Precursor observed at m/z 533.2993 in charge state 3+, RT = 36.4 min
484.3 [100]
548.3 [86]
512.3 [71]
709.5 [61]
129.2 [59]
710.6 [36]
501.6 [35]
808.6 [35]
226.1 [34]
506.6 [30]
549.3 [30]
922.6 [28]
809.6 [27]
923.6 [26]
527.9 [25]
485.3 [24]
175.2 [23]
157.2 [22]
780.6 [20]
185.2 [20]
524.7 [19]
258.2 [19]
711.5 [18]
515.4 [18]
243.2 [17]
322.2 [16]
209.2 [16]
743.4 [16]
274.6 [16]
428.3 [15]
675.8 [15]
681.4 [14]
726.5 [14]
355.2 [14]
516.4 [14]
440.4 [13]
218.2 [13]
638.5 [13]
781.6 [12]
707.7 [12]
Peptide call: LASRPLAVNKPEM[+15.9949]R
Assignment confidence: 99%
Other candidates: none
Mods: oxidation on M13
Monoisotopic mass: 1596.8770 Da
Error: -0.6 ppm
Explained intensity: 40%
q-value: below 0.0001
Observed mass: 1596.876 Da
Order not fixed by the main ion series: L1-A2, S3-R4, P5-L6
Marked peaks: 175.2 (y1) | 322.2 (y2) | 226.1 (y3^2) | 548.3 (y4) | 707.7 (y12^2) | 185.2 (b2) | 428.3 (b4) | 638.5 (b6) | 709.5 (b7) | 355.2 (b7^2) | 808.6 (b8) | 922.6 (b9) | 157.2 (a2) | 549.3 (y4+i) | 710.6 (b7+i)

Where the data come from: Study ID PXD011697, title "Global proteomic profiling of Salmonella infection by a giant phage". Species: Salmonella phage SPN3US. The protease used was trypsin. Instrument | Orbitrap Fusion Lumos. Expect fragment mass errors of up to 0.5 m/z.